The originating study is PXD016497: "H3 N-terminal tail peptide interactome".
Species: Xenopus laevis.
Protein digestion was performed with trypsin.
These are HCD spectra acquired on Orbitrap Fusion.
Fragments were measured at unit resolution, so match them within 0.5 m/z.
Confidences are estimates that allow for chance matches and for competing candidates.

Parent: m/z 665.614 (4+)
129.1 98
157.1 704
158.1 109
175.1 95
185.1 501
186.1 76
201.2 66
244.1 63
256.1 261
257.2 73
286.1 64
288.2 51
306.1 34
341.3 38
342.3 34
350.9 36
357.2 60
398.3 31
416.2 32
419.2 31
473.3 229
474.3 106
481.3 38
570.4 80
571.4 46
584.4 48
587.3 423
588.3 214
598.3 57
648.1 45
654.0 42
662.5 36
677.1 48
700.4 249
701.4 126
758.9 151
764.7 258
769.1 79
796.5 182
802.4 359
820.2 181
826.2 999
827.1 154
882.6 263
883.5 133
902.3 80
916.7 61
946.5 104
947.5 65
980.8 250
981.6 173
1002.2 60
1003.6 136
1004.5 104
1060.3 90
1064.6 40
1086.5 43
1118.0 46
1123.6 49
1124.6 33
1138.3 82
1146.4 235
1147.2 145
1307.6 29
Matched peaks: 157.1 = a2 or y1-H2O, 175.1 = y1, 185.1 = b2, 256.1 = b3, 288.2 = y2, 350.9 = y6++, 416.2 = y3, 473.3 = y4, 570.4 = y5-NH3, 587.3 = y5, 588.3 = y5 13C, 700.4 = y6, 701.4 = y6 13C, 764.7 = y20+++, 769.1 = b15++, 802.4 = y21+++, 826.2 = y22+++, 882.6 = y15++, 946.5 = y16++, 980.8 = b18++, 1003.6 = y17++, 1060.3 = y18++, 1123.6 = y9, 1124.6 = y9 13C, 1146.4 = y20++
Sequence: ALALGDLNKAGQREVFFELNGQLR
Certainty: firm
Competing matches: none found
PTMs: none
Molecular formula: C118H191N35O35
Calculated monoisotopic mass: 2658.4242 Da
Matched intensity: 66%
Bonds covered: 14 of 23